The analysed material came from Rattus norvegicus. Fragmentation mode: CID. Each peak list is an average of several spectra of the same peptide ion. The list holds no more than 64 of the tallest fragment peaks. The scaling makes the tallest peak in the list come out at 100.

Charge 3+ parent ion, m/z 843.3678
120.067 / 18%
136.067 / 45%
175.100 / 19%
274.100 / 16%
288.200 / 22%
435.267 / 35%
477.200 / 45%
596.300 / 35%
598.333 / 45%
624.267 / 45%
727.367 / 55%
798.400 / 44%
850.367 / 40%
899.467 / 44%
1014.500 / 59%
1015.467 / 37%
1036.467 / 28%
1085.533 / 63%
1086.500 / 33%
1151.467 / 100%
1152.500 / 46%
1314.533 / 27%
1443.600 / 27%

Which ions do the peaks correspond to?
y2 at 288.20, y3 at 435.27, b4 at 477.20, y4 at 598.33, b5 at 624.27, y5 at 727.37, y6 at 798.40, b7 at 850.37, y7 at 899.47, y8 at 1014.50, b9 at 1036.47, y9 at 1085.53, y18-17^2+ at 1086.50, b10 at 1151.47, y19^2+ at 1152.50, b11 at 1314.53, b12 at 1443.60

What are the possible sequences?
Q(-17.03)IDHFPEDADYEADTAEYFLR
ID confidence: secure, 99%

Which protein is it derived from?
Voltage-dependent calcium channel gamma-2 subunit (Cacng2, Q71RJ2), residues 79 to 99.